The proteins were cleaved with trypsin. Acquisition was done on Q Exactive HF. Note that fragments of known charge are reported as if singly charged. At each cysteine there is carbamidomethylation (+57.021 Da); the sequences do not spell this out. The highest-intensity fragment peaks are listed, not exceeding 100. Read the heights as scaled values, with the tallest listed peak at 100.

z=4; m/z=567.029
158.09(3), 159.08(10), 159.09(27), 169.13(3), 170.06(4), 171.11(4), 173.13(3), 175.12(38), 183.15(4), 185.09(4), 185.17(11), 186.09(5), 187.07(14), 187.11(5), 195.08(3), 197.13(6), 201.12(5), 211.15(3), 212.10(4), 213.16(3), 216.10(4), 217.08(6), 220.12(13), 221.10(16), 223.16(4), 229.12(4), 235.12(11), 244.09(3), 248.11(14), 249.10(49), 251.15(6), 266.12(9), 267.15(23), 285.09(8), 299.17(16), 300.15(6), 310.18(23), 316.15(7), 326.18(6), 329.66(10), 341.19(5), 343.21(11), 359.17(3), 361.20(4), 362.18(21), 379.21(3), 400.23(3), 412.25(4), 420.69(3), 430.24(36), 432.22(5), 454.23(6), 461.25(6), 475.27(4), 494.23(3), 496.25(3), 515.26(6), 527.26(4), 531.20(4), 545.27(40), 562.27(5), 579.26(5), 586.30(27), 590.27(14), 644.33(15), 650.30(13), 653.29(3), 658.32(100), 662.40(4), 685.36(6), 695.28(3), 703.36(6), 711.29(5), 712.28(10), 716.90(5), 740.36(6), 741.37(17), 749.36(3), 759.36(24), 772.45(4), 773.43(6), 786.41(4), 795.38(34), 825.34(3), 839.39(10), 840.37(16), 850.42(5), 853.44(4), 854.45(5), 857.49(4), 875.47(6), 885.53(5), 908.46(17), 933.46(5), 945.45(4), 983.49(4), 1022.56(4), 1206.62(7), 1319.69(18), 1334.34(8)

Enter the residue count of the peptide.
20 residues long.

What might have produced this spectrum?
LSKPHPSQPNFSWDVDSPAR
Conf.: 0.99

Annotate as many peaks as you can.
m/z 545.27: y5
m/z 175.12: y1
m/z 430.24: y4
m/z 159.09: immonium W
m/z 759.36: y7
m/z 644.33: y6
m/z 590.27: y10++
m/z 343.21: y3
m/z 326.18: y3-NH3
m/z 875.47: b8
m/z 201.12: b2
m/z 945.45: y8
m/z 527.26: y5-H2O
m/z 359.17: internal PNF
m/z 158.09: y1-NH3
m/z 173.13: a2